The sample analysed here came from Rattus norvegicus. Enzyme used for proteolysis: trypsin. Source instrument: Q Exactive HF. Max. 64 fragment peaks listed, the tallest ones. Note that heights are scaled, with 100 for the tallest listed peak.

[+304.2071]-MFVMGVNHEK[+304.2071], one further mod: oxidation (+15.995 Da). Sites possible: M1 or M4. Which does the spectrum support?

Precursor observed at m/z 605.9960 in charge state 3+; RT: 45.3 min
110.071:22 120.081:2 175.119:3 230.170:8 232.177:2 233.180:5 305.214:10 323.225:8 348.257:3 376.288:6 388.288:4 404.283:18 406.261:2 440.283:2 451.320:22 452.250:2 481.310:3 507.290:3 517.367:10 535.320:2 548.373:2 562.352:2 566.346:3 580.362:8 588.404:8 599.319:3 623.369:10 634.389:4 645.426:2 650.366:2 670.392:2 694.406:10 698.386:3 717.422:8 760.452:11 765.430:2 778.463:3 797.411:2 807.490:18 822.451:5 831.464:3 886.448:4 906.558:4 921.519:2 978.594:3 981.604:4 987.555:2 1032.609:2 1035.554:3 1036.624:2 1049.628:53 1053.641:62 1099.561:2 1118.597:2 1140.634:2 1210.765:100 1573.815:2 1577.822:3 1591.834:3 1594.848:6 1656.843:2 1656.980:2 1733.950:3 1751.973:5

M1 is the site: [+304.2071]-M[+15.9949]FVMGVNHEK[+304.2071]. Looking at b1 at 452.250, b2 at 599.319 and b3 at 698.386, the match is with M1, not with M4.

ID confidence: confident, 99%
Fragment annotation: 110.071 [imm H] | 120.081 [imm F] | 305.214 [tag ion] | 451.320 [y1] | 452.250 [b1] | 535.320 [b2-CH4SO] | 562.352 [y2-H2O] | 580.362 [y2] | 599.319 [b2] | 634.389 [b3-CH4SO] | 670.392 [a3] | 698.386 [b3] | 717.422 [y3] | 765.430 [b4-CH4SO] | 822.451 [b5-CH4SO] | 831.464 [y4] | 886.448 [b5] | 921.519 [b6-CH4SO] | 987.555 [y6] | 1099.561 [b7] | 1118.597 [y7]